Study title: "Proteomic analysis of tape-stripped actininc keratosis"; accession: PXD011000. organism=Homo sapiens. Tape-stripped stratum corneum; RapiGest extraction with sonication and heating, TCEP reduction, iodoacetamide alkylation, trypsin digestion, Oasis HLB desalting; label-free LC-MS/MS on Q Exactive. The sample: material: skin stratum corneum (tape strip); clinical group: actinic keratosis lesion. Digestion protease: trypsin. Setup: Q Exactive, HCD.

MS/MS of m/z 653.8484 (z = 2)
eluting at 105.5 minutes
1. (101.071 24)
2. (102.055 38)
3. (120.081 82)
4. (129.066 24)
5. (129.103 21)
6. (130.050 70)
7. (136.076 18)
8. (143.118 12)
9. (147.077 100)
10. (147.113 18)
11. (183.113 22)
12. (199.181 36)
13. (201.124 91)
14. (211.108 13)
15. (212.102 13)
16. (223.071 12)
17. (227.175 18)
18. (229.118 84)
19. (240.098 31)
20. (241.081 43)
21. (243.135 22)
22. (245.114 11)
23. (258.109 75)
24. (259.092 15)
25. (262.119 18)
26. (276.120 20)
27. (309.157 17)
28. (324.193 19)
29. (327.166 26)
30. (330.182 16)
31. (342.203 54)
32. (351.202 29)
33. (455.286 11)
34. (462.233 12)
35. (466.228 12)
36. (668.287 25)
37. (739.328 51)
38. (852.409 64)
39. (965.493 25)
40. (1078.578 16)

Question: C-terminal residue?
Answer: Residue: lysine (K).

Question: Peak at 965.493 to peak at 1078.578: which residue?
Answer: For a gap of 113.085, the match is leucine or isoleucine (L/I), with residue mass 113.084.

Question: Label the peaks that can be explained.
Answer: 102.06 a1; 120.08 imm F; 129.10 y1-H2O; 147.11 y1; 199.18 internal LI-CO; 201.12 a2; 211.11 b2-H2O; 227.18 internal LI; 229.12 b2; 324.19 b3-H2O; 342.20 b3; 351.20 y3; 455.29 b4; 466.23 y4; 668.29 y6; 739.33 y7; 852.41 y8; 965.49 y9; 1078.58 y10

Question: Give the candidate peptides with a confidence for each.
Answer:
  EVLIIASDDGFK [almost certain]

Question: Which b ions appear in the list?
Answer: b2, b3 and b4.

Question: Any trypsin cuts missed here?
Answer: Zero.

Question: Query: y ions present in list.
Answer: y1, y3, y4, y6, y7, y8, y9 and y10.

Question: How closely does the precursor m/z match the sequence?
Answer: By calculation the m/z is 653.8481, which means an error of +0.5 ppm.